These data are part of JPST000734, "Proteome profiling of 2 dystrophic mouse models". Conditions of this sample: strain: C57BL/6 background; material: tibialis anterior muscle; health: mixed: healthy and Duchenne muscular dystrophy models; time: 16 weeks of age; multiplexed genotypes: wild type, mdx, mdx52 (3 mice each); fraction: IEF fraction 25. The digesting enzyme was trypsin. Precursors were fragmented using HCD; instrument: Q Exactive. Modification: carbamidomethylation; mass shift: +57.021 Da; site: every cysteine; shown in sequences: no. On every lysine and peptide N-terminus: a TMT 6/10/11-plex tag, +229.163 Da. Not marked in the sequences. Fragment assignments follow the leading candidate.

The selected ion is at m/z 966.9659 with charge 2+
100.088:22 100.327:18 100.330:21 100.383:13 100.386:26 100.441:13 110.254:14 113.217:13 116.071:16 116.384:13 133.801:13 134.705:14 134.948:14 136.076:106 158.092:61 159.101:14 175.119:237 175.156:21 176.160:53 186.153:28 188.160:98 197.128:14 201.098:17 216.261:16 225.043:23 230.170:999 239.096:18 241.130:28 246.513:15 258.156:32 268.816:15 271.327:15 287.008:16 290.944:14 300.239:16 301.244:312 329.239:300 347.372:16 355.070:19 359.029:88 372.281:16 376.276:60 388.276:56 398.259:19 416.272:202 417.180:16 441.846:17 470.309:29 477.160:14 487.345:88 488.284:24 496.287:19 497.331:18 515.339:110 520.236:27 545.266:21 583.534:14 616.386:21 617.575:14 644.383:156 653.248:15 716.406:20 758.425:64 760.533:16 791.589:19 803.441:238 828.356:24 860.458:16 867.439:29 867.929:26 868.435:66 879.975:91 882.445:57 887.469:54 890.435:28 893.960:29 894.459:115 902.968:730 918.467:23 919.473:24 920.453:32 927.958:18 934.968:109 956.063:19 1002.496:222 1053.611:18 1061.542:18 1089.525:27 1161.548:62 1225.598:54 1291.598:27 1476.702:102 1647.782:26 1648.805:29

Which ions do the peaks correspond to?
136.08 → Y immonium
158.09 → y1-NH3
175.12 → y1
230.17 → cleaved tag
258.16 → y2-CH4SO
301.24 → a1
329.24 → b1
388.28 → a2
398.26 → b2-H2O
416.27 → b2
470.31 → y4-CH4SO
487.35 → a3
497.33 → b3-H2O
515.34 → b3
616.39 → a4
644.38 → b4
758.43 → b5
867.44 → y7-CH4SO
887.47 → b6
934.97 → prec-CH4SO++
1002.50 → b7
1089.53 → b8

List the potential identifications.
VSVENEDSYM[Oxidation]LVM[Oxidation]R
Est. probability: 99%

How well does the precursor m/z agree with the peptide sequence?
Calculated m/z 966.9659 implies an error of 0.0 ppm.

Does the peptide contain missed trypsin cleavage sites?
None were missed.

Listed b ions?
b1, b2, b3, b4, b5, b6, b7 and b8.

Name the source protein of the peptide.
Phosphatidylinositol 5-phosphate 4-kinase type-2 gamma (Pip4k2c, Q91XU3), residues 191 to 204.